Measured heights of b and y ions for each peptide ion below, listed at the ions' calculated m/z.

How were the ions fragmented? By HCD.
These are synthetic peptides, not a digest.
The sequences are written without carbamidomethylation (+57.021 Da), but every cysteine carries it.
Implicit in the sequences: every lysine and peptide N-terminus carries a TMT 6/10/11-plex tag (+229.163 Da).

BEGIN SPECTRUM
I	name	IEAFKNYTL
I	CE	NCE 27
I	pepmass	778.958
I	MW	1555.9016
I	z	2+
m/z,intensité,attribution
343.254,41,b(1)
472.297,36,b(2)
524.334,23,b(5) 2+
543.334,14,b(3)
581.355,32,b(6) 2+
662.887,86,b(7) 2+
690.402,14,b(4)
713.411,100,b(8) 2+
867.514,9,y(5)
1014.582,9,y(6)
1085.619,18,y(7)
1214.662,27,y(8)
END SPECTRUM

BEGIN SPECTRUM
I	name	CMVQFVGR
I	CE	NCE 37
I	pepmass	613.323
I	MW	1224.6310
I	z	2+
m/z,intensité,attribution
175.119,57,y(1)
232.140,14,y(2)
331.209,7,y(3)
390.201,38,b(1)
478.277,11,y(4)
521.241,44,b(2)
606.336,16,y(5)
620.310,57,b(3)
705.404,20,y(6)
748.368,100,b(4)
836.445,27,y(7)
895.437,52,b(5)
994.505,13,b(6)
END SPECTRUM

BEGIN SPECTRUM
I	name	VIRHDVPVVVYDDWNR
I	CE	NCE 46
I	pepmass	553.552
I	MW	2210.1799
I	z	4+
m/z,intensité,attribution
175.119,16,y(1)
284.175,1,b(5) 3+
289.162,5,y(2)
299.716,3,b(3) 2+
329.239,3,b(1)
368.245,3,b(4) 2+
425.758,100,b(5) 2+
442.323,2,b(2)
475.241,18,y(3)
475.293,22,b(6) 2+
523.819,47,b(7) 2+
573.353,36,b(8) 2+
590.268,15,y(4)
598.424,3,b(3)
622.887,7,b(9) 2+
705.295,13,y(5)
850.510,8,b(5)
868.358,12,y(6)
949.578,4,b(6)
967.427,2,y(7)
1145.699,1,b(8)
END SPECTRUM

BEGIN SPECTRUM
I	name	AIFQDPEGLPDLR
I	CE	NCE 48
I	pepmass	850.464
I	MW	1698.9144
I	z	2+
m/z,intensité,attribution
175.119,55,y(1)
288.203,92,y(2)
301.207,100,b(1)
403.230,1,y(3)
414.291,42,b(2)
500.283,11,y(4)
561.360,16,b(3)
613.367,2,y(5)
670.388,14,y(6)
689.418,7,b(4)
804.445,20,b(5)
896.484,21,y(8)
1030.541,1,b(7)
END SPECTRUM

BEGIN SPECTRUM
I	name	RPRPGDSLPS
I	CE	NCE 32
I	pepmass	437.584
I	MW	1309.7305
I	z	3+
m/z,intensité,attribution
203.103,100,y(2)
320.216,2,b(3) 2+
386.271,4,b(1)
397.253,2,b(5) 2+
454.767,65,b(6) 2+
498.283,83,b(7) 2+
554.825,62,b(8) 2+
639.425,1,b(3)
END SPECTRUM

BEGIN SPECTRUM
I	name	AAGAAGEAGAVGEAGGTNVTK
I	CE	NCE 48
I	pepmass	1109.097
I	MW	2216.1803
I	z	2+
m/z,intensité,attribution
301.207,100,b(1)
372.244,64,b(2)
376.276,43,y(1)
429.266,93,b(3)
477.323,33,y(2)
500.303,74,b(4)
571.340,39,b(5)
576.392,8,y(3)
628.362,28,b(6)
690.435,4,y(4)
757.404,37,b(7)
791.482,2,y(5)
828.441,15,b(8)
848.504,2,y(6)
885.463,23,b(9)
905.525,2,y(7)
956.500,12,b(10)
976.562,2,y(8)
1055.568,2,b(11)
1112.590,1,b(12)
1162.627,1,y(10)
1241.632,1,b(13)
END SPECTRUM

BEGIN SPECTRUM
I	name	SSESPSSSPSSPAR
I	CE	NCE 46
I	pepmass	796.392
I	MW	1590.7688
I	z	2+
m/z,intensité,attribution
175.119,100,y(1)
317.202,44,b(1)
343.209,47,y(3)
404.234,47,b(2)
430.241,23,y(4)
533.277,88,b(3)
614.326,32,y(6)
620.309,85,b(4)
701.358,11,y(7)
788.390,12,y(8)
804.394,21,b(6)
891.426,12,b(7)
972.474,29,y(10)
978.458,19,b(8)
1059.506,31,y(11)
END SPECTRUM

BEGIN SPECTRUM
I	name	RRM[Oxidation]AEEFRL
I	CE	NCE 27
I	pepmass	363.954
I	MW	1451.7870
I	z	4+
m/z,intensité,attribution
132.102,13,y(1)
181.462,18,b(2) 3+
193.639,4,b(1) 2+
218.139,4,y(3) 2+
230.474,12,b(3) 3+
254.153,5,b(4) 3+
271.690,8,b(2) 2+
288.203,35,y(2)
297.167,14,b(5) 3+
340.182,11,b(6) 3+
389.204,5,b(7) 3+
435.271,100,y(3)
509.769,6,b(6) 2+
564.314,41,y(4)
583.303,4,b(7) 2+
693.357,13,y(5)
764.394,22,y(6)
END SPECTRUM

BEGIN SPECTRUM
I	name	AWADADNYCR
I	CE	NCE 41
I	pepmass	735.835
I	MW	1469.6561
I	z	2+
m/z,intensité,attribution
175.119,60,y(1)
301.207,86,b(1)
335.150,14,y(2)
487.287,41,b(2)
498.213,12,y(3)
558.324,25,b(3)
612.256,100,y(4)
673.351,69,b(4)
727.283,7,y(5)
744.388,14,b(5)
798.320,59,y(6)
859.415,47,b(6)
913.347,8,y(7)
973.458,20,b(7)
984.384,11,y(8)
1170.463,8,y(9)
1296.552,6,b(9)
END SPECTRUM